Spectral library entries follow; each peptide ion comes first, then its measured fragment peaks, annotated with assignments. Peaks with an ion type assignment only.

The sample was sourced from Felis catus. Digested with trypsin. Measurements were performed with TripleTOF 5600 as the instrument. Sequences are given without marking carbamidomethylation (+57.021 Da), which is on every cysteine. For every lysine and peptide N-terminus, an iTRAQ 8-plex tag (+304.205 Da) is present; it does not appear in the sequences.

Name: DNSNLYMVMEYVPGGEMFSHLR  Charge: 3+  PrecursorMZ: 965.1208
<pre>
	104.05: 109 immonium M
	136.08: 550 immonium Y
	175.12: 160 y1
	341.15: 126 internal-PGGE
	408.24: 109 y3-NH3
	420.23: 218 b1
	512.30: 160 y4
	604.29: 162 b3-NH3
	735.36: 346 b4
	848.44: 219 b5
	983.52: 195 a6
	1011.51: 847 b6
	1033.49: 244 y9
	1113.51: 143 y10-NH3
	1125.50: 145 b7-NH3
	1130.55: 999 y10
	1142.55: 187 b7
	1229.63: 230 y11
	1241.61: 409 b8
	1372.68: 117 b9
</pre>
Confidence: confident, 99%

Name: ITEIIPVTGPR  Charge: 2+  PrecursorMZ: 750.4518
<pre>
	175.12: 122 y1
	255.14: 161 y2-NH3
	272.18: 112 y2
	305.21: 463 tag ion
	312.16: 153 y3-NH3
	413.22: 204 y4-NH3
	418.30: 999 b1
	626.36: 550 y6
	648.38: 370 b3
	739.44: 200 y7
	761.48: 322 b4
	852.53: 326 y8
	874.56: 303 b5
	981.56: 230 y9
	1082.63: 939 y10
</pre>
Confidence: probable, 90%